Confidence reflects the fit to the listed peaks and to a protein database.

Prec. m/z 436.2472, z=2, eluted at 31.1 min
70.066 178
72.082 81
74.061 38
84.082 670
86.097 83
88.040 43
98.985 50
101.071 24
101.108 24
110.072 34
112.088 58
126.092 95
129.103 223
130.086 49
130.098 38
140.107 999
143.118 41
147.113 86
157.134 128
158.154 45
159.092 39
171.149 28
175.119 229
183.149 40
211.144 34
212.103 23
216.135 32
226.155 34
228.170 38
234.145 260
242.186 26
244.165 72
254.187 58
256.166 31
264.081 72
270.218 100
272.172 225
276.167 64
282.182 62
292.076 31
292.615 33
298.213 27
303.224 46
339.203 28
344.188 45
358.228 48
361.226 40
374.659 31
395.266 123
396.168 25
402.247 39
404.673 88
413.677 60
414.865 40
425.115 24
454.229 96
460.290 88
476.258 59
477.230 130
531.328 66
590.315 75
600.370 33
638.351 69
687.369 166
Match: K[Propionyl]PIGADSK - 0.90
Modifications: propionylation on K1
Chemical formula: C38H66N10O13
Explained intensity: 44%
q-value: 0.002
Protein: Four and a half LIM domains protein 1 (FHL1, Q13642)
Location: 45-52
Observed mass: 870.480 Da
Fragment assignments: immonium P (70.07); immonium K-NH3 (84.08); immonium L/I (86.10); immonium D (88.04); immonium K (101.11); y1-H2O (129.10); y1-NH3 (130.09); y1 (147.11); a1 (157.13); y2-H2O (216.14); y2 (234.15); a2 (254.19); b2 (282.18); int. PIGA (339.20); y7^2+ (344.19); b3 (395.27); int. PIGAD (454.23); y5 (477.23); y6 (590.32); b6 (638.35); y7 (687.37)

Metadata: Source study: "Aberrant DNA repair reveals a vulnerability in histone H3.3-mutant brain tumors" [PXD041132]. This one is from Homo sapiens. Conditions of this sample: strain: U2OS; material: cells (histone gel bands from total extract). enzyme=trypsin. The fragmentation method was HCD, and the measurements were made on Q Exactive HF.